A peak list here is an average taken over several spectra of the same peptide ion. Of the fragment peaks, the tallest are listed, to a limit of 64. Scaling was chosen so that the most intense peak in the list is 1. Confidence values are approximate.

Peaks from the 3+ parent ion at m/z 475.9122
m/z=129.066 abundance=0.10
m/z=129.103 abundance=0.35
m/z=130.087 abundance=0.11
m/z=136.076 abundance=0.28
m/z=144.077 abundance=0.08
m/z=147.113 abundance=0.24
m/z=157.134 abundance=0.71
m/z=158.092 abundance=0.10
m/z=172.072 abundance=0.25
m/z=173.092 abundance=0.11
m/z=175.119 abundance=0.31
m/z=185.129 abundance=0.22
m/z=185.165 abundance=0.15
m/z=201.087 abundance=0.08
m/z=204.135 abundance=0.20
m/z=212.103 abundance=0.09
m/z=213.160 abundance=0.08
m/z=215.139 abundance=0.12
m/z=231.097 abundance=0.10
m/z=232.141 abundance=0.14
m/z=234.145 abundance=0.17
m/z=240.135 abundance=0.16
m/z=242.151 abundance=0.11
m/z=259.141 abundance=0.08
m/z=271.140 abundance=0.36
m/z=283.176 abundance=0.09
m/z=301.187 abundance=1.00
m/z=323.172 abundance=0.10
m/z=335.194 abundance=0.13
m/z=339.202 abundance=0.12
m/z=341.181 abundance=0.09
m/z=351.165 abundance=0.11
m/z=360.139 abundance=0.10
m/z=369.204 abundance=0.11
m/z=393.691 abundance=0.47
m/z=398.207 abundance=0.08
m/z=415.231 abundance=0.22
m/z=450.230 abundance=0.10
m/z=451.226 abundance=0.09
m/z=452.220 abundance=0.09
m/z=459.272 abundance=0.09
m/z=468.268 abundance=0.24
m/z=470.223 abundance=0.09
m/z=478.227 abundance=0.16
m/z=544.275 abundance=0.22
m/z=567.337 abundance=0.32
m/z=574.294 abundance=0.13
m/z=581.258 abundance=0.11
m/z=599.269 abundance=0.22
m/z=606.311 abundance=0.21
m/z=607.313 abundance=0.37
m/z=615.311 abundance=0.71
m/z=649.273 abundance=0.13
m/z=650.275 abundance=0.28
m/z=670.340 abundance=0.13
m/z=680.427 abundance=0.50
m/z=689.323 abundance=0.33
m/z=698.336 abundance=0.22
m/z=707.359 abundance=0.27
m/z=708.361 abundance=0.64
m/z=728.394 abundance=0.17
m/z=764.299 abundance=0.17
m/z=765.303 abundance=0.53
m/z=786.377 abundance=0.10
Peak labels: 147.113 -> y1, 204.135 -> y2, 301.187 -> y3, 415.231 -> y4, 544.275 -> y5, 615.311 -> y6, 728.394 -> y7, 240.135 -> b2, 341.181 -> b3, 470.223 -> b4, 599.269 -> b5, 698.336 -> b6, 129.103 -> y1-H2O, 130.087 -> y1-NH3, 283.176 -> y3-H2O, 398.207 -> y4-NH3, 323.172 -> b3-H2O, 581.258 -> b5-H2O, 670.340 -> a6, 360.139 -> int(TEE)
Candidates, best first:
- E[Glu->pyro-Glu]KTEEVIAENPGK, 0.99
Calculated monoisotopic mass: 1424.7147 Da | Cleavages seen: 11 of 12 | Organism: Escherichia coli

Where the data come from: The sample was taken from Escherichia coli. MS/MS fragmentation: HCD.